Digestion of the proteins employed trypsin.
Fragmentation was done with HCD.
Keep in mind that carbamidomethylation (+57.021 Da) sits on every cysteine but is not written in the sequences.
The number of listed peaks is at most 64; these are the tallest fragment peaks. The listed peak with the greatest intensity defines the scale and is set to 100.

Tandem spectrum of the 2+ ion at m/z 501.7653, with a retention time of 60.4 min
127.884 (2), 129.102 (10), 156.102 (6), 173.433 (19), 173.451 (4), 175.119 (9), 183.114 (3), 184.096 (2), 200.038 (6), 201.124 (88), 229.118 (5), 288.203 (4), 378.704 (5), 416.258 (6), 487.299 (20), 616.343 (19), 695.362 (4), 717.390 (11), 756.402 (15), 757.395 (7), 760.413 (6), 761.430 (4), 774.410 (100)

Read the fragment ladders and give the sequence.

Neutral precursor mass: 1001.516 Da, from m/z 501.7653 at charge 2+.

y ladder as read from the C-terminus, with water plus a proton (19.018) as the base:
y1 175.119: +156.101 = R
y2 288.203: +113.084 = L/I
y3 416.258: +128.055 = Q
y4 487.299: +71.041 = A
y5 616.343: +129.044 = E
y6 717.390: +101.047 = T
y7 774.410: +57.020 = G
Difference between MH+ and the last y ion: 228.11 = a gap, perhaps D + L/I, or E + V

Result: [gap 228.11]GTEAQLR, incomplete where a mass is shown. I and L are not distinguished.

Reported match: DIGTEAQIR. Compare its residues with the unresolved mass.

DI weighs 228.111, for the gap of 228.11.
The peptide's calculated mass is 1001.514 Da.

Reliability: high
Peak labels:
175.119 y1
288.203 y2
416.258 y3
487.299 y4
616.343 y5
717.390 y6
774.410 y7
229.118 b2
756.402 y7-H2O
378.704 y7-H2O 2+
201.124 a2